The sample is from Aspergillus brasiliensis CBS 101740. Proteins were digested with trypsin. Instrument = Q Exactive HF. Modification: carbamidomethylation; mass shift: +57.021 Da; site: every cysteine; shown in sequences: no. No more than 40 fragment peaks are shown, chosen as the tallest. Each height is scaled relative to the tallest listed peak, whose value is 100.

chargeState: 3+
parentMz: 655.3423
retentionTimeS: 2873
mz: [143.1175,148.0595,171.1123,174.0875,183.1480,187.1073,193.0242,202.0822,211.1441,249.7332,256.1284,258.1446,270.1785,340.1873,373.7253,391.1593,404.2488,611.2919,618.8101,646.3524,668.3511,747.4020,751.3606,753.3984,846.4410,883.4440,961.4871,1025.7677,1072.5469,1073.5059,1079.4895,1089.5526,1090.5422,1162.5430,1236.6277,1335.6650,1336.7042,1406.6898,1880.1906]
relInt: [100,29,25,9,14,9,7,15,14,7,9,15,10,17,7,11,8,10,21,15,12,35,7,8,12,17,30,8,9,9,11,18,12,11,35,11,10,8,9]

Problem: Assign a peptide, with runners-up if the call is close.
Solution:
1. GINSSVAVFQDVTGNAKEK 0.99

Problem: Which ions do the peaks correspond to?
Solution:
- a2, 143.1175
- y11, 1236.6277
- y7, 747.4020
- y9, 961.4871
- b2, 171.1123
- y11^2, 618.8101
- y10, 1089.5526
- internal NS, 202.0822
- y2-18, 258.1446
- y6, 646.3524
- y12^2, 668.3511
- internal FQD, 391.1593
- y12, 1335.6650
- internal VAV, 270.1785
- internal NS-28, 174.0875
- internal SV, 187.1073
- y10-17, 1072.5469
- y14^2, 753.3984
- y3, 404.2488

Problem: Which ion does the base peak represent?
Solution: m/z 143.1175 = a2; the first 2 residues (GI), charge 1+, minus CO.

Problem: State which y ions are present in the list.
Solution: y3, y6, y7, y9, y10, y11, y12 and y14.

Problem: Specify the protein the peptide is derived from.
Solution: Ketol-acid reductoisomerase, mitochondrial (ASPBRDRAFT_45871, A0A1L9UCW8), residues 217 to 235.

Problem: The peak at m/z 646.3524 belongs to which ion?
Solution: m/z 646.3524 is identified as y6, representing the last 6 residues (GNAKEK), charge 1+.